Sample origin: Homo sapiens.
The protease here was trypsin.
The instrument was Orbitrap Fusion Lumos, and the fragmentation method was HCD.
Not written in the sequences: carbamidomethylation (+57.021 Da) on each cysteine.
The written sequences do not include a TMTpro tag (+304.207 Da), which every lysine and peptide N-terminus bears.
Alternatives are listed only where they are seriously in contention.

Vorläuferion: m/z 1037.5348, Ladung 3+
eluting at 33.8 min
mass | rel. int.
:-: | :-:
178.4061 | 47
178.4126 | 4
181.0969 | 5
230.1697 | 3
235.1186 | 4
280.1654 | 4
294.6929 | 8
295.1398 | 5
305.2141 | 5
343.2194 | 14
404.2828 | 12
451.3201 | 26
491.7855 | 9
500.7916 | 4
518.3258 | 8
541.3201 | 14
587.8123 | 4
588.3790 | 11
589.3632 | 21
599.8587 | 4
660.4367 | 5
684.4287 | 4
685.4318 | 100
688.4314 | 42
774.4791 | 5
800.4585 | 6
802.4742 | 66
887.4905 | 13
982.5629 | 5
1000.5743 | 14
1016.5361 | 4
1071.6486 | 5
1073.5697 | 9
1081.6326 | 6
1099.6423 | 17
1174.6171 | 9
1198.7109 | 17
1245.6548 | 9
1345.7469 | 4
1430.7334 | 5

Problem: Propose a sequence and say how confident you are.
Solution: VNAVNPTVVM[+15.9949]TSM[+15.9949]GQATWSDPHK
Match confidence: 99%

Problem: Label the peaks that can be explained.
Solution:
ion	m/z
y1	451.32
y2	588.38
y2++	294.69
y3	685.43
y3++	343.22
y4	800.46
y5	887.49
y6	1073.57
y7	1174.62
y7++	587.81
y8	1245.65
y10	1430.73
b1	404.28
b2	518.33
b3	589.36
b4	688.43
b5	802.47
b7	1000.57
b8	1099.64
b9	1198.71
b10	1345.75
b7-H2O	982.56
b8-H2O	1081.63
a4	660.44
a5	774.48
a8	1071.65
internal PH	235.12
intact tag	305.21